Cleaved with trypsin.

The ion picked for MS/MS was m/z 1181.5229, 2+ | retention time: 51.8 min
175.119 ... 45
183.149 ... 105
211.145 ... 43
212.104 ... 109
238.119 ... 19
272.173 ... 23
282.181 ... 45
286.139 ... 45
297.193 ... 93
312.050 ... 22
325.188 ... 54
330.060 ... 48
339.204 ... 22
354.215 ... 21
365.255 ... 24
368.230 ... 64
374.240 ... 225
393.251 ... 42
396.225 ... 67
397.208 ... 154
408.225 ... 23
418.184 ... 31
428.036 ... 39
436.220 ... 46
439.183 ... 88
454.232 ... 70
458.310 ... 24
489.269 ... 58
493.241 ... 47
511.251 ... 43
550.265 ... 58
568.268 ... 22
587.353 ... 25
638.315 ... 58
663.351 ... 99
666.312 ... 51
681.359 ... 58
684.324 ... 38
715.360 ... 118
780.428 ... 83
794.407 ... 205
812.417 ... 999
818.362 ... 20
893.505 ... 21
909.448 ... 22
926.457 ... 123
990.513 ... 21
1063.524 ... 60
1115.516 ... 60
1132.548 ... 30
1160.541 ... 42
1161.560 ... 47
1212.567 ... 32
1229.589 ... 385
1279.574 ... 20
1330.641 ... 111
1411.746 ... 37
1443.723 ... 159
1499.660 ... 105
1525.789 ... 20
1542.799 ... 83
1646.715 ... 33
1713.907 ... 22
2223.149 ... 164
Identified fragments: 1499.66 (y13); 454.23 (b4-H2O); 175.12 (y1); 211.15 (b2-NH3); 1646.72 (y14); 587.35 (y5); 458.31 (y4); 339.20 (b3-H2O); 990.51 (y9); 1279.57 (y11)
Candidate: KVEDEDFGYC(cam)ESC(cam)GVEIGIR
Match confidence: strong
Modified residues: carbamidomethylation on C10 and carbamidomethylation on C13 | Molecular formula: C99H152N26O37S2 | Theoretical neutral mass: 2361.0253 Da | Precursor mass error: +2.5 ppm